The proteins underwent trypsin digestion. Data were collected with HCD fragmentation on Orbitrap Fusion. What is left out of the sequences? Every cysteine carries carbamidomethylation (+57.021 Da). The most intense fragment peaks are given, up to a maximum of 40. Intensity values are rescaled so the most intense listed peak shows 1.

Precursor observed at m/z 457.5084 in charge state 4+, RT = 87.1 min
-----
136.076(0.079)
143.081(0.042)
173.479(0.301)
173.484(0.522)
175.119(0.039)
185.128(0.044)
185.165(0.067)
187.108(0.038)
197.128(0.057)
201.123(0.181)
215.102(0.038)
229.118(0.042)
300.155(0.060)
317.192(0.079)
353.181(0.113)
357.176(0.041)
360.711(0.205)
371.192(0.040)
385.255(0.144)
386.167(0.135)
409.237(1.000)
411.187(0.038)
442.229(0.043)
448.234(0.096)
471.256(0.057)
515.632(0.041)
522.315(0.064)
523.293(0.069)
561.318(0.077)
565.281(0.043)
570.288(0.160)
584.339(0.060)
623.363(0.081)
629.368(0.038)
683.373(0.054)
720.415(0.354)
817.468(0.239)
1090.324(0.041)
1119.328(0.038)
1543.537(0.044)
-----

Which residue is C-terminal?
The residue is arginine (R).

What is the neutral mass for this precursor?
The neutral mass is 1826.004 Da, from (m/z − 1.00728) × 4.

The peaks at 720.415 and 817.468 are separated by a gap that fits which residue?
The gap comes to 97.053. The residue that fits is proline (P), residue mass 97.053.

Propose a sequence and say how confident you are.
{"AAQDIALVDLPPTHPIR": "secure"}

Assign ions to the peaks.
409.237  y7++
720.415  y6
817.468  y7
360.711  y6++
201.123  internal DI-CO
570.288  b6
385.255  y3
386.167  b4
623.363  y5
523.293  y9++
522.315  y4
300.155  internal DIA
683.373  b7
185.128  internal IA
229.118  internal DI
143.081  b2
357.176  internal QDI
175.119  y1
187.108  internal VD-CO
629.368  y11++
215.102  internal VD

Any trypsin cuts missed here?
Count: 0.

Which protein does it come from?
14-3-3-like protein (P52908), residues 157 to 173.